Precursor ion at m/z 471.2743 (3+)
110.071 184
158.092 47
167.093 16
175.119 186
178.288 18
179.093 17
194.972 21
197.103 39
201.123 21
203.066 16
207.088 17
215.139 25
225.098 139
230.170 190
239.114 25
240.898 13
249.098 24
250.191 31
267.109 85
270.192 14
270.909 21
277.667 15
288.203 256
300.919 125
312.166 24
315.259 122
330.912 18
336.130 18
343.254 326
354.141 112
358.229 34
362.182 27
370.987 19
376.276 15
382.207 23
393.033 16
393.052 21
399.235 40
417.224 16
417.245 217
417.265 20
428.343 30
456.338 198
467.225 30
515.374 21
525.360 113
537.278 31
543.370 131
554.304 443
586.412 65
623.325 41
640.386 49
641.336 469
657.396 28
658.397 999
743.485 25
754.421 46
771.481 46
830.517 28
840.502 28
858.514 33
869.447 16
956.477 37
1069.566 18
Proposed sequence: [TMT6plex]-LLSDISHELR (very high, 99%)
Mods: a TMT 6/10/11-plex tag on the N-terminus | Calculated mass: 1410.8034 Da | Backbone bonds with an ion: 9 of 9 | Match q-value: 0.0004 | Neutral mass: 1410.801 Da | Order not shown by the fragments: none
Peak identities: 110.07 [imm. H]; 158.09 [y1-NH3]; 175.12 [y1]; 197.10 [int(SH-CO)]; 201.12 [int(LS)]; 203.07 [int(SD)]; 207.09 [int(SH-H2O)]; 225.10 [int(SH)]; 230.17 [cleaved tag]; 239.11 [int(HE-CO)]; 249.10 [int(HE-H2O)]; 267.11 [int(HE)]; 270.19 [y2-H2O]; 288.20 [y2]; 312.17 [y5-H2O^2]; 315.26 [a1]; 336.13 [int(SHE-H2O)]; 343.25 [b1]; 354.14 [int(SHE)]; 399.24 [y3-H2O]; 417.25 [y3]; 428.34 [a2]; 456.34 [b2]; 467.23 [int(ISHE)]; 515.37 [a3]; 525.36 [b3-H2O]; 537.28 [y4-NH3]; 543.37 [b3]; 554.30 [y4]; 623.33 [y5-H2O]; 640.39 [b4-H2O]; 641.34 [y5]; 658.40 [b4]; 743.49 [a5]; 754.42 [y6]; 771.48 [b5]; 830.52 [a6]; 840.50 [b6-H2O]; 858.51 [b6]; 869.45 [y7]; 956.48 [y8]; 1069.57 [y9]

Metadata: The peptides result from digestion with trypsin. Analysis was carried out on Orbitrap Fusion Lumos.